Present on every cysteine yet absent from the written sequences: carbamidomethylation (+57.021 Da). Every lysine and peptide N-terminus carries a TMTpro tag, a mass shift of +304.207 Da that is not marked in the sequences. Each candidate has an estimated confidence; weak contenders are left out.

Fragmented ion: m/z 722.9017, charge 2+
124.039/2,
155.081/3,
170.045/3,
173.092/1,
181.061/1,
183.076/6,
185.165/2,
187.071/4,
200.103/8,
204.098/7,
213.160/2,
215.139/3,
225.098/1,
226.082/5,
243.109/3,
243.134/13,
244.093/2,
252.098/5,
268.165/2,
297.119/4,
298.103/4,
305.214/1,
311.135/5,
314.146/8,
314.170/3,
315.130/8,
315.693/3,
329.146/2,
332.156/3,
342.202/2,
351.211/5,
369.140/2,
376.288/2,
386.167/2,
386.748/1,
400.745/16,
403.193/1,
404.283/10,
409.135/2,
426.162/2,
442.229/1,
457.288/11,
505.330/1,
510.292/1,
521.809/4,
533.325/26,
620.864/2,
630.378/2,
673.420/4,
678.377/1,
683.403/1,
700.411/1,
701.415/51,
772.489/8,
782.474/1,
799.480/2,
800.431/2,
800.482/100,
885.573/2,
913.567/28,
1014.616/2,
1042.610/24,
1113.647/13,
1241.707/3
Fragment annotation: 185.165: int VI-CO, 187.071: y2-NH3, 200.103: int AQ, 204.098: y2, 213.160: int VI, 215.139: int IE-CO, 243.109: int QN, 243.134: int IE, 268.165: int PAV, 305.214: intact tag, 311.135: int EAQ-H2O, 314.146: y3-H2O, 314.170: int IEA, 315.130: y3-NH3, 329.146: int EAQ, 332.156: y3, 342.202: int VIE, 376.288: a1, 386.167: y4-NH3, 403.193: y4, 404.283: b1, 442.229: int IEAQ, 505.330: a2, 510.292: int PAVIE, 533.325: b2, 630.378: b3, 673.420: a4, 683.403: b4-H2O, 701.415: b4, 772.489: a5, 782.474: b5-H2O, 800.482: b5, 885.573: a6, 913.567: b6, 1014.616: a7, 1042.610: b7, 1113.647: b8, 1241.707: b9
Best hit: VEPAVIEAQNA
How sure: 99%
Alternative assignments: -
Mods: only the fixed ones | Calculated monoisotopic mass: 1443.7894 Da | Bond coverage: 9 of 10 | Protein: Cytoplasmic dynein 1 heavy chain 1 (Dync1h1, Q9JHU4) | Protein positions: 3283-3293 | Protein's organism: Mus musculus | Termini: one end was not made by the enzyme | Order not fixed by the main ion series: N10-A11

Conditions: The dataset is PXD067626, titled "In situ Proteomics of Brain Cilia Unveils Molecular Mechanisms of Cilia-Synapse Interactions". Sample source (organism): Mus musculus. Recorded for this sample: extract: streptavidin-enriched biotinylated proteins; fraction: fraction 2. Cleaved with trypsin. Precursor fragmentation: HCD.